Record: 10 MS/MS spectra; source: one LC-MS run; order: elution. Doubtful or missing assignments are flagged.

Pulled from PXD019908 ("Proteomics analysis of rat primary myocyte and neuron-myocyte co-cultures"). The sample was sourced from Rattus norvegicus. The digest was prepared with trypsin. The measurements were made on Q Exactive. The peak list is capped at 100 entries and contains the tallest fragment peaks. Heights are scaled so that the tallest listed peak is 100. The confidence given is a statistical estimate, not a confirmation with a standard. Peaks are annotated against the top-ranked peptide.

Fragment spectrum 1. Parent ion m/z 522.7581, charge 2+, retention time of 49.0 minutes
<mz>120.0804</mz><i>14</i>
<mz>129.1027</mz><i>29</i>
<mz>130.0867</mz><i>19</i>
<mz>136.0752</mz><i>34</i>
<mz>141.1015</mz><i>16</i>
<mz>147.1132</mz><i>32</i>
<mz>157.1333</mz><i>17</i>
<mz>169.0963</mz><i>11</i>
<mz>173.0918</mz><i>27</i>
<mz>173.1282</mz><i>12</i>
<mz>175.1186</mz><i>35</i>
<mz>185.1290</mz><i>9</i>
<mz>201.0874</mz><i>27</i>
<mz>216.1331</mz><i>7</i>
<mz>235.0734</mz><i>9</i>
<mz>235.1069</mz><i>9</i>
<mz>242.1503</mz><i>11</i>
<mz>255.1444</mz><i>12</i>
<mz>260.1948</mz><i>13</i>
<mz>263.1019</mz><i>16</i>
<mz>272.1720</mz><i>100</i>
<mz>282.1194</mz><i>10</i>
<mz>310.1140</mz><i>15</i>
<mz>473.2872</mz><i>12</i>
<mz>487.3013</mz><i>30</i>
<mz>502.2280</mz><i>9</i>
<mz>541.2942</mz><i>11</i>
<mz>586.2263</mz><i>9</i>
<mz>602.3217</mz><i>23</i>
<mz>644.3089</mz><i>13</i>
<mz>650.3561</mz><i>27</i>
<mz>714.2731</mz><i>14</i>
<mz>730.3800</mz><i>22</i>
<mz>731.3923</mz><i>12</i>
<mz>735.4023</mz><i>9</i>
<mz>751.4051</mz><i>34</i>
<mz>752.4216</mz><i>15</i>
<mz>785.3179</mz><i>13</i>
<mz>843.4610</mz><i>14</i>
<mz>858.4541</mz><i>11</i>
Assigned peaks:
mz,ion
147.1132,y1
260.1948,y2
735.4023,y6
310.1140,b3
586.2263,b5
714.2731,b6
785.3179,b7
129.1027,y1-H2O
130.0867,y1-NH3
282.1194,a3
120.0804,imm F
Possible identities:
1) (+27.99)-SGHFEQAIK | 85%

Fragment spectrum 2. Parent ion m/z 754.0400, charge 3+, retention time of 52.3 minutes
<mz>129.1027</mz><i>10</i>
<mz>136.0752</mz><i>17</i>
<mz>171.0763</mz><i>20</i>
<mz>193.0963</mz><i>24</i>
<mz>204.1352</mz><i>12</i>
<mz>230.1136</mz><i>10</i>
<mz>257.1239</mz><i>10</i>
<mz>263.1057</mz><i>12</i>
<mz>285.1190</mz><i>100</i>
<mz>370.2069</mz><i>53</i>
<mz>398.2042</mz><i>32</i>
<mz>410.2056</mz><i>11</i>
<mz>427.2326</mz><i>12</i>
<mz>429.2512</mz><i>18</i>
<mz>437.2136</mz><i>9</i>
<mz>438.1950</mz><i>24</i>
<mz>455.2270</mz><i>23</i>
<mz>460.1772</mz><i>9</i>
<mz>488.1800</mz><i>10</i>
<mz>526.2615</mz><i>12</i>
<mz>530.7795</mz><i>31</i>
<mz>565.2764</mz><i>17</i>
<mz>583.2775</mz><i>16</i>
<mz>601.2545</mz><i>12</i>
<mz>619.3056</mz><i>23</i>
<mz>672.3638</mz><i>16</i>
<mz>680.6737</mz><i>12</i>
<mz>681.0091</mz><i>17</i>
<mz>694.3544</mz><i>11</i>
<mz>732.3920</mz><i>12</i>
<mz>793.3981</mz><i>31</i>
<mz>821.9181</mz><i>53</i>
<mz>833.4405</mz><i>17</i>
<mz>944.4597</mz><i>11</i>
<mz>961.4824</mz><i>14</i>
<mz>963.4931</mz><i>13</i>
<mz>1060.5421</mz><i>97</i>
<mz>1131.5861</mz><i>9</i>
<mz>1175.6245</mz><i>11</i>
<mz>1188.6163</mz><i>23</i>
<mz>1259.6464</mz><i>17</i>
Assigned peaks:
mz,ion
204.1352,y2
429.2512,y5
672.3638,y8
963.4931,y11
1060.5421,y12
530.7795,y12(2+)
1131.5861,y13
1188.6163,y14
1259.6464,y15
694.3544,y17(2+)
793.3981,y19(2+)
821.9181,y20(2+)
680.6737,y24(3+)
129.1027,y1-H2O
488.1800,b5-NH3
601.2545,b6-NH3
193.0963,a2
171.0763,int P(+15.99)G
230.1136,int TGA
257.1239,int GAAG
285.1190,int P(+15.99)GN
398.2042,int P(+15.99)GNI
455.2270,int P(+15.99)GNIG
136.0752,imm Y
681.0091,y24(3+) iso1
Possible identities:
1) GYP(+15.99)GNIGPTGAAGAPGPHGSVGPAGK | 35%

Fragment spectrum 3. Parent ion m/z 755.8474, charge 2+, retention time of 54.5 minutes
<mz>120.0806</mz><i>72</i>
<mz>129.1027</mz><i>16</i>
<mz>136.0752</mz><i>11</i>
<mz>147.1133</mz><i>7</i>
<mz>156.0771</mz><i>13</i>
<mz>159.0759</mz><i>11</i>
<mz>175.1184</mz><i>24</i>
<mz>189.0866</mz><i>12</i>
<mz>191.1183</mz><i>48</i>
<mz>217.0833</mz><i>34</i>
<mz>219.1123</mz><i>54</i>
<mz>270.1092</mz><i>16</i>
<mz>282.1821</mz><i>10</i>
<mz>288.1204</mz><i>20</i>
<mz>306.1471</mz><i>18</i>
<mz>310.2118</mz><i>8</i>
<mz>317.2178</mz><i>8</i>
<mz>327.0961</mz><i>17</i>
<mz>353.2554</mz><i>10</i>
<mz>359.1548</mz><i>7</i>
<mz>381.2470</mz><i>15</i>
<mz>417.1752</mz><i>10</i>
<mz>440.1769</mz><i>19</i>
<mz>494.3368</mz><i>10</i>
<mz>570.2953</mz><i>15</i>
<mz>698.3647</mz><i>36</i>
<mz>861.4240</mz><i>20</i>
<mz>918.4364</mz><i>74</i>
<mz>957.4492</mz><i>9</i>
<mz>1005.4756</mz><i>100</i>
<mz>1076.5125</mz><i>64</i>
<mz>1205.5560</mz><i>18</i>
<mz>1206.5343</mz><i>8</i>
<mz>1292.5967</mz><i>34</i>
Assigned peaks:
mz,ion
175.1184,y1
570.2953,y5
698.3647,y6
861.4240,y7
918.4364,y8
1005.4756,y9
1076.5125,y10
1205.5560,y11
1292.5967,y12
219.1123,b2
306.1471,b3
417.1752,b4-H2O
191.1183,a2
159.0759,int AS
189.0866,int SE-CO
217.0833,int SE
270.1092,int ASE-H2O
288.1204,int ASE
359.1548,int ASEA
120.0806,imm F
136.0752,imm Y
Possible identities:
1) FASEASGYQD(-18.01)NIAR | 85%

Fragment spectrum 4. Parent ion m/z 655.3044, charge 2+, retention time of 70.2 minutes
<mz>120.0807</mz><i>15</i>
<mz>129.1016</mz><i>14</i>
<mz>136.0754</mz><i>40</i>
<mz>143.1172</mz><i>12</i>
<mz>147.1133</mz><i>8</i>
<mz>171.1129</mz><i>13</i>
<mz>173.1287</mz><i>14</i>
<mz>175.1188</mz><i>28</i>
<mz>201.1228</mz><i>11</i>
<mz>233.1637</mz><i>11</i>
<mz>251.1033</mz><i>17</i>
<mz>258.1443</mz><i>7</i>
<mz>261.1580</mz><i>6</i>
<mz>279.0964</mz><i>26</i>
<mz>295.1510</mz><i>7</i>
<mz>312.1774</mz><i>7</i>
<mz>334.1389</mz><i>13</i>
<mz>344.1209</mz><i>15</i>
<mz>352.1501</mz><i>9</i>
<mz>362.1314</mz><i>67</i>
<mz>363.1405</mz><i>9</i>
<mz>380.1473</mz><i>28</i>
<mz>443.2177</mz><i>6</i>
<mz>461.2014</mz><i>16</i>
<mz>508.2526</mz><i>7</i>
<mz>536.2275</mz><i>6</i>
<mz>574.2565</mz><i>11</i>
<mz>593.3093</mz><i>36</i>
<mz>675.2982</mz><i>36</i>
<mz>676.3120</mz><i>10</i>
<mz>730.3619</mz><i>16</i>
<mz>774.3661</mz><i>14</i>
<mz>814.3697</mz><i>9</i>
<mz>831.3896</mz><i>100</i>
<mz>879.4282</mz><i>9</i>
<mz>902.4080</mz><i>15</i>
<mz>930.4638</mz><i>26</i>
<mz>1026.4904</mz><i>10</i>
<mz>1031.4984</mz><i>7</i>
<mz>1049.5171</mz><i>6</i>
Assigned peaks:
mz,ion
175.1188,y1
312.1774,y2
443.2177,y3
574.2565,y4
675.2982,y5
774.3661,y6
831.3896,y7
930.4638,y8
1031.4984,y9
279.0964,b2
380.1473,b3
536.2275,b5
295.1510,y2-NH3
814.3697,y7-NH3
362.1314,b3-H2O
461.2014,b4-H2O
251.1033,a2
352.1501,a3
173.1287,int TV-CO
201.1228,int TV
258.1443,int TVG
136.0754,imm Y
Possible identities:
1) (+27.99)-SYTVGVTMMHR | 90%

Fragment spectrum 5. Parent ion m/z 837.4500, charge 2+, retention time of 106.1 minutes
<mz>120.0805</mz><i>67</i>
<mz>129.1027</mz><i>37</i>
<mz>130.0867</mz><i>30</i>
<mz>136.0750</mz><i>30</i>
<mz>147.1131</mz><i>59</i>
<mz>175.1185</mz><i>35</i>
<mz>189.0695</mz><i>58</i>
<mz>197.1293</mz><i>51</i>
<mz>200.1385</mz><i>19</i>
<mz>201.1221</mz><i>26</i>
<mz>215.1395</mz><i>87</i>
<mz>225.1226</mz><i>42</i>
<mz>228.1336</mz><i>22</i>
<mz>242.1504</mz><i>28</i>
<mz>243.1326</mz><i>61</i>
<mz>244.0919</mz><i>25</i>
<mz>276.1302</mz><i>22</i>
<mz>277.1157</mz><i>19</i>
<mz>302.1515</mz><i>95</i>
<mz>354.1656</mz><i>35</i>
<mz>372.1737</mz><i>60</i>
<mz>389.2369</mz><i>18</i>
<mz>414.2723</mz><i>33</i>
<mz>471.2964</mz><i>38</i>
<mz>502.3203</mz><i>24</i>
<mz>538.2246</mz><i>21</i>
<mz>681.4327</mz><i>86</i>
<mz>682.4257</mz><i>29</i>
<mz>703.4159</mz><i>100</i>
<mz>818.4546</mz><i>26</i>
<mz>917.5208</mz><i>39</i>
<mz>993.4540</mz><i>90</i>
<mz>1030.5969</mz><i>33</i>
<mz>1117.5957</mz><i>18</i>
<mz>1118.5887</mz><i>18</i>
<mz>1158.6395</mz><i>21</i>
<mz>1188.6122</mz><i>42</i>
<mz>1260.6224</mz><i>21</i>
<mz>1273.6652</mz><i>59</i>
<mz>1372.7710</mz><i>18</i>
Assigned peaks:
mz,ion
147.1131,y1
414.2723,y4
471.2964,y5
681.4327,y7
818.4546,y8
917.5208,y9
1030.5969,y10
1158.6395,y11
1273.6652,y12
1372.7710,y13
189.0695,b2
302.1515,b3
993.4540,b9
1260.6224,b12
129.1027,y1-H2O
130.0867,y1-NH3
242.1504,int QL
244.0919,int DQ
Possible identities:
1) MGLVDQLVDPLGPGIK, carrying a sodium ion in place of a proton (+21.982 Da) at an undetermined site | 90%

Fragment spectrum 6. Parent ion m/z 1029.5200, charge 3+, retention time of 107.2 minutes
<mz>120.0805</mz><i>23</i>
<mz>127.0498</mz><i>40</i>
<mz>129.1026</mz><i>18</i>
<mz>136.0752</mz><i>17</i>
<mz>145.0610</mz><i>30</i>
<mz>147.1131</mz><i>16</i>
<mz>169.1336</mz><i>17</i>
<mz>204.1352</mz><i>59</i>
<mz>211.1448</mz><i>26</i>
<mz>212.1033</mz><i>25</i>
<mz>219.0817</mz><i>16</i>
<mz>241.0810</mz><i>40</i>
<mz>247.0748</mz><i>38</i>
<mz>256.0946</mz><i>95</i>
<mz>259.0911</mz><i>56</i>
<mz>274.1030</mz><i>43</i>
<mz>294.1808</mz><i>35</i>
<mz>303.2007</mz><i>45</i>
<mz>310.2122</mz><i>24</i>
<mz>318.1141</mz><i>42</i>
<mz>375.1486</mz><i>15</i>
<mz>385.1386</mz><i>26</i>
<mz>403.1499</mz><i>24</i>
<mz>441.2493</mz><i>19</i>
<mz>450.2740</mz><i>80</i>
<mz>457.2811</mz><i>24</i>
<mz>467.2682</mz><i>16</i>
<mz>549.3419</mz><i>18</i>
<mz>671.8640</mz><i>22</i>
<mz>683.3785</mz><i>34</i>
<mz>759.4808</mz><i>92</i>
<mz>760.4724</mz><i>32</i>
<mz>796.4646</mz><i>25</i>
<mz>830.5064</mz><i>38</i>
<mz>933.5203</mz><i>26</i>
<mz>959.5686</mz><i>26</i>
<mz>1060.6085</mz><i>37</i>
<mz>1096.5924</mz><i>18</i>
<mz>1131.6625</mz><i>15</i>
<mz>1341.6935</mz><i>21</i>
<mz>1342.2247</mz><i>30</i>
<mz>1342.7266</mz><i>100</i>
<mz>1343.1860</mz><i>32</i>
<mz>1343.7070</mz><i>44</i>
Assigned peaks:
mz,ion
147.1131,y1
204.1352,y2
303.2007,y3
450.2740,y4
549.3419,y5
759.4808,y7
830.5064,y8
959.5686,y9
1060.6085,y10
1131.6625,y11
1342.7266,y13
671.8640,y13(2+)
1342.2247,y25(2+)
145.0610,b2
274.1030,b3
403.1499,b4
129.1026,y1-H2O
127.0498,b2-H2O
256.0946,b3-H2O
385.1386,b4-H2O
211.1448,int PL
212.1033,int PN
241.0810,int EE-H2O
259.0911,int EE
294.1808,int PPV
310.2122,int PLV
441.2493,int PPVF
457.2811,int PVFL
683.3785,int PPVFLE
120.0805,imm F
136.0752,imm Y
Possible identities:
1) GSEEPPVFLEIHYTGSPNATEAPLVFVGK with an M+1 precursor | 95%
2) GSEEPPVFLEIHYTGSPN(+0.98)ATEAPLVFVGK | 5%

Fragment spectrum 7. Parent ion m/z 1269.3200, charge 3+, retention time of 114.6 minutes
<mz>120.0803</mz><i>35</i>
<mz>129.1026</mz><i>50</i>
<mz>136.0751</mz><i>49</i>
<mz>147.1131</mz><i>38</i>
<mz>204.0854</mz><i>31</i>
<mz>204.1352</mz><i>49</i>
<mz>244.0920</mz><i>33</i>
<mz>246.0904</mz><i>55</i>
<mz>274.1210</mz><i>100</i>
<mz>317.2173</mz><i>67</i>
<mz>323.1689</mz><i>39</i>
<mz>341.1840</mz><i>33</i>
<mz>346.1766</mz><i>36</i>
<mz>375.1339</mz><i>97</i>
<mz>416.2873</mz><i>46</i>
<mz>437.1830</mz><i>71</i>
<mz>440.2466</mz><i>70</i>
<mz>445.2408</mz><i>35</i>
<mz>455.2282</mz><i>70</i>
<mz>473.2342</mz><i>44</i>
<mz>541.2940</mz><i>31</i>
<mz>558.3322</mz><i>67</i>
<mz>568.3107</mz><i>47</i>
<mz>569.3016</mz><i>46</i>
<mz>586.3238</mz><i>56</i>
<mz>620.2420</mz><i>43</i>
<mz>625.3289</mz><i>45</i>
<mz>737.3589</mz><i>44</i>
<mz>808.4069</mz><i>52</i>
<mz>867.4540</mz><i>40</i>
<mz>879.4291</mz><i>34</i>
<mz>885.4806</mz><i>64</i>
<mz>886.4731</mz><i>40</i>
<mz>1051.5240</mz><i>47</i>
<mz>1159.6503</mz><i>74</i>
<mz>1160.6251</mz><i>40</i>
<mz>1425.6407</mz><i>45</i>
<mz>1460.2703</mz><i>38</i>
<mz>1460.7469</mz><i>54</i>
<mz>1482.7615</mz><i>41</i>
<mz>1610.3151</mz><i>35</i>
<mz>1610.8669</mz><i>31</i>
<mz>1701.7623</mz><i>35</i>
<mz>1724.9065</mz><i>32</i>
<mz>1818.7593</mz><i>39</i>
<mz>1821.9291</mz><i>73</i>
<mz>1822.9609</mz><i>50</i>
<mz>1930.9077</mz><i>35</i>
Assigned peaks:
mz,ion
147.1131,y1
204.1352,y2
317.2173,y3
416.2873,y4
1160.6251,y10
1460.2703,y26(2+)
473.2342,b6
586.3238,b7
885.4806,b10
129.1026,y1-H2O
341.1840,b4-H2O
455.2282,b6-H2O
568.3107,b7-H2O
625.3289,b8-H2O
867.4540,b10-H2O
445.2408,a6
120.0803,imm F
Possible identities:
1) IGTSGGIGLEPGSVVITQQAVDEC(+57.02)FKPEFEQ(+0.98)IVLGK with an M+2 precursor | 25%
2) IGTSGGIGLEPGSVVITQ(+0.98)QAVDEC(+57.02)FKPEFEQIVLGK with an M+2 precursor | 10%
3) IGTSGGIGLEPGSVVITQQ(+0.98)AVDEC(+57.02)FKPEFEQIVLGK with an M+2 precursor | 10%
4) IGTSGGIGLEPGSVVITQQAVDEC(+57.02)FKPEFEQIVLGK with an M+3 precursor | 10%

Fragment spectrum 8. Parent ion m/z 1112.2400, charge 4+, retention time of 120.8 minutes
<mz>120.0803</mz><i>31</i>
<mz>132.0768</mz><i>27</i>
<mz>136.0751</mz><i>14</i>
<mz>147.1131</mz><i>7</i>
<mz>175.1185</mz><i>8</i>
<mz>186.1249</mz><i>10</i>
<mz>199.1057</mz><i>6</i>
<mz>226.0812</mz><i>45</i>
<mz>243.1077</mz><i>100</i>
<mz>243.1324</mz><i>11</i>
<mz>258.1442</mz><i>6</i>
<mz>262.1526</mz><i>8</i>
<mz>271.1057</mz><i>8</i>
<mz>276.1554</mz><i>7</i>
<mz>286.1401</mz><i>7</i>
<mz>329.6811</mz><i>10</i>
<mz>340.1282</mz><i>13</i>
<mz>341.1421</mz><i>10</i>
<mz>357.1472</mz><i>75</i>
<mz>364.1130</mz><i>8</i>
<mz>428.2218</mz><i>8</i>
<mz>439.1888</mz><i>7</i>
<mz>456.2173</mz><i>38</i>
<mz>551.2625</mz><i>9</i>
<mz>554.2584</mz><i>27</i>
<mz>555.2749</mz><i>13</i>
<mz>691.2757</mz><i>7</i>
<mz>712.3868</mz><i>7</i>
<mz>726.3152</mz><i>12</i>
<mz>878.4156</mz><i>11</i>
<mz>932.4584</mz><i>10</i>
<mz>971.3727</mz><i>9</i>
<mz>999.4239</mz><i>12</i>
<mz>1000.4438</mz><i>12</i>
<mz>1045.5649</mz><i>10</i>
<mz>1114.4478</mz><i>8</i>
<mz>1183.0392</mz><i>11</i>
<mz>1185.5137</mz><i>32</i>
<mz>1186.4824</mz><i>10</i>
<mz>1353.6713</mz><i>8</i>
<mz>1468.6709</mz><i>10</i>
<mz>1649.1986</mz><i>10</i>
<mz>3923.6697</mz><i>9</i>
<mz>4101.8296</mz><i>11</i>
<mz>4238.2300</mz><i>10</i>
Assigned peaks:
mz,ion
147.1131,y1
276.1554,y2
554.2584,y4
726.3152,y6
999.4239,y8
1114.4478,y9
1185.5137,y10
243.1077,b2
357.1472,b3
456.2173,b4
258.1442,y2-H2O
226.0812,b2-NH3
340.1282,b3-NH3
439.1888,b4-NH3
428.2218,a4
199.1057,int TP
243.1324,int EI
286.1401,int VAD
341.1421,int PEN
364.1130,int SM(+15.99)E
120.0803,imm F
136.0751,imm Y
Possible identities:
1) NQNVSM(+15.99)ESEIYDTPENIVHGSGTQLFDHVADC(+57.02)LGDFMEK with an M+3 precursor | 45%
2) NQNVSM(+15.99)ESEIYDTPEN(+0.98)IVHGSGTQLFDHVADC(+57.02)LGDFMEK with an M+2 precursor | 25%
3) NQNVSMESEIYDTP(+15.99)ENIVHGSGTQLFDHVADC(+57.02)LGDFMEK with an M+3 precursor | 10%
4) NQNVSM(+15.99)ESEIYDTPENIVHGSGTQ(+0.98)LFDHVADC(+57.02)LGDFMEK with an M+2 precursor | 5%

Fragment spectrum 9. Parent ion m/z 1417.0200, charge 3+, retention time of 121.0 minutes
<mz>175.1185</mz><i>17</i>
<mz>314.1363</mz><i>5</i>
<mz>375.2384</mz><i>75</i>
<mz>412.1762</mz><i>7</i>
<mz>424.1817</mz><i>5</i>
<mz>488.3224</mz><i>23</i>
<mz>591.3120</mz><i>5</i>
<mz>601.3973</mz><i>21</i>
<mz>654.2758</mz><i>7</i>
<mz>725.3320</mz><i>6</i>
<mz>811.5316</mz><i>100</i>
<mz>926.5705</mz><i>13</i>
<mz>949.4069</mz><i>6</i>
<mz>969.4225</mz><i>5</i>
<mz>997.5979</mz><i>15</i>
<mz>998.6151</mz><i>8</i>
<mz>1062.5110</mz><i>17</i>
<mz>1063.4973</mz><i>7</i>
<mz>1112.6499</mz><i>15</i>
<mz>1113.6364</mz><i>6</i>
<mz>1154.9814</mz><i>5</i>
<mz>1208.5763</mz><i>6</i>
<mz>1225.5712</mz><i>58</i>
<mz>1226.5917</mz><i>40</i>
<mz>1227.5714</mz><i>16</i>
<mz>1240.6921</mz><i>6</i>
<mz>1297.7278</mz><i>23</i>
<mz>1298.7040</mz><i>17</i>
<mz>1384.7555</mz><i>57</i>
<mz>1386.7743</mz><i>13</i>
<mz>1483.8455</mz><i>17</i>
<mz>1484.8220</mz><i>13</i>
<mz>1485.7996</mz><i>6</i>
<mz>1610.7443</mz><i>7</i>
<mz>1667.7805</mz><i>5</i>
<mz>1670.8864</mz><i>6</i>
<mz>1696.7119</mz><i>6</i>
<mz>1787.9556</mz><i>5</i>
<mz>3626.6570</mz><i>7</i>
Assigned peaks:
mz,ion
175.1185,y1
375.2384,y3
488.3224,y4
601.3973,y5
811.5316,y7
926.5705,y8
997.5979,y9
1112.6499,y10
1240.6921,y11
1297.7278,y12
1384.7555,y13
591.3120,b5
1062.5110,b9
1225.5712,b10
314.1363,b3-NH3
Possible identities:
1) KSDLFQDDLYPDTAGPDAALEAEDWVSGQDADPILISLR with an M+2 precursor | 90%

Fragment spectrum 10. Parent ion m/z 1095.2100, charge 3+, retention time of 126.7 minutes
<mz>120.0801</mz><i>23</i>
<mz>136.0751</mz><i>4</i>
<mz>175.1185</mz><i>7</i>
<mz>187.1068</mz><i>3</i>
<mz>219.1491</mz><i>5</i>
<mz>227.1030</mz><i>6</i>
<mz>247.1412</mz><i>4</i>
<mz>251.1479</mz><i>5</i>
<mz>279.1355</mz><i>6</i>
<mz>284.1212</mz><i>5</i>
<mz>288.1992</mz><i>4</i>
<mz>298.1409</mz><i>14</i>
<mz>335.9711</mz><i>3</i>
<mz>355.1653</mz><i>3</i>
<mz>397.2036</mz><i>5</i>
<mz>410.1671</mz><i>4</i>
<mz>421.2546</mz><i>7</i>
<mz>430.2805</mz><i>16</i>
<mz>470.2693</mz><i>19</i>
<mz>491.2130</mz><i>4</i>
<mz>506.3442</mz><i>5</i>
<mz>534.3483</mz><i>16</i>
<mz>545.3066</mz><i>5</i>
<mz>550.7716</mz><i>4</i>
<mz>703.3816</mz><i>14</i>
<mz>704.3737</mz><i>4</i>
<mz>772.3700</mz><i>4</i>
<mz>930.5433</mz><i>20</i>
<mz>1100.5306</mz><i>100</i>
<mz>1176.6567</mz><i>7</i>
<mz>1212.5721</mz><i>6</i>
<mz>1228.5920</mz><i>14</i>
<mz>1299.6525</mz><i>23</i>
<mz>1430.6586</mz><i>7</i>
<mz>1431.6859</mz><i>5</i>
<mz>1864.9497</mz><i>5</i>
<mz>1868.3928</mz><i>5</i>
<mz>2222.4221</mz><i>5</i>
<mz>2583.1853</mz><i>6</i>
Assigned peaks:
mz,ion
175.1185,y1
288.1992,y2
430.2805,y4
545.3066,y5
703.3816,y7
1100.5306,y11
550.7716,y11(2+)
1228.5920,y12
1299.6525,y13
1430.6586,y14
1431.6859,y27(2+)
251.1479,b2
421.2546,b4
534.3483,b5
930.5433,b9
1176.6567,b11
506.3442,a5
227.1030,int PE
298.1409,int PEA
491.2130,int FVED
120.0801,imm F
Possible identities:
1) LHLGIPEAVFVEDVDAFMAQPGNESADAALR with an M+1 precursor | 90%